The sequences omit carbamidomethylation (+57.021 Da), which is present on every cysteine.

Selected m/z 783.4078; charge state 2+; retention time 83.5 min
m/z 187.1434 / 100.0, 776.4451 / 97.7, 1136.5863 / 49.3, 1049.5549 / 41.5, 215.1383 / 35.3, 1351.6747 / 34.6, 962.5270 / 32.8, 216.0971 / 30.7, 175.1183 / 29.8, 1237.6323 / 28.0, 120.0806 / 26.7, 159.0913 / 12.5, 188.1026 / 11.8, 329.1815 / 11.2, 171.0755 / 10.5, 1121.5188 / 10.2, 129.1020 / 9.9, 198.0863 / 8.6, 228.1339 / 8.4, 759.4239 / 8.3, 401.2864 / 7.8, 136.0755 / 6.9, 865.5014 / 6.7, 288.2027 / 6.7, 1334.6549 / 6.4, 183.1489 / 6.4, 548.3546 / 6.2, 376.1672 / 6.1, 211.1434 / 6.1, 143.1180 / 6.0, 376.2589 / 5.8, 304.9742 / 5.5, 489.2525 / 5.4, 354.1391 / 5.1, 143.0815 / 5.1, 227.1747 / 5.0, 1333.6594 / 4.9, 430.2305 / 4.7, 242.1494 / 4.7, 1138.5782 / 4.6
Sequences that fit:
1. TLNTSSWPMFLLR (confidence 0.99)
Precursor error: -3.9 ppm
Bonds covered: 10 of 12
Taxon: Mus musculus
Cleavage: one end was not made by the enzyme
Order not shown by the fragments: T1-L2, P8-M9
Peak labels:
120.0806,F immonium
159.0913,W immonium
175.1183,y1
187.1434,a2
188.1026,internal NT-CO
198.0863,internal NT-H2O
215.1383,b2
216.0971,internal NT
227.1747,internal LL
228.1339,internal LN
288.2027,y2
329.1815,b3
376.1672,internal PMF
401.2864,y3
430.2305,b4
489.2525,internal PMFL
548.3546,y4
759.4239,y6-NH3
776.4451,y6
962.5270,y7
1049.5549,y8
1136.5863,y9
1237.6323,y10
1333.6594,y11-H2O
1334.6549,y11-NH3
1351.6747,y11

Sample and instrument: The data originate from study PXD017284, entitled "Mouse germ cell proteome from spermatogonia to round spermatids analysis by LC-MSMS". Sample: Mus musculus. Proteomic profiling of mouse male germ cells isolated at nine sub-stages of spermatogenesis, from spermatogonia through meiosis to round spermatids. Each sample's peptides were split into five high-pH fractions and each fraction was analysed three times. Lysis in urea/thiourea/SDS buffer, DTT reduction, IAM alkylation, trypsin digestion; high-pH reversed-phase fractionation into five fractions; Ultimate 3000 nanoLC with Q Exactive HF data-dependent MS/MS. Sample details: material: male germ cells; fraction: fraction 5. The digestion used trypsin. Instrument: Q Exactive HF; fragmentation: HCD.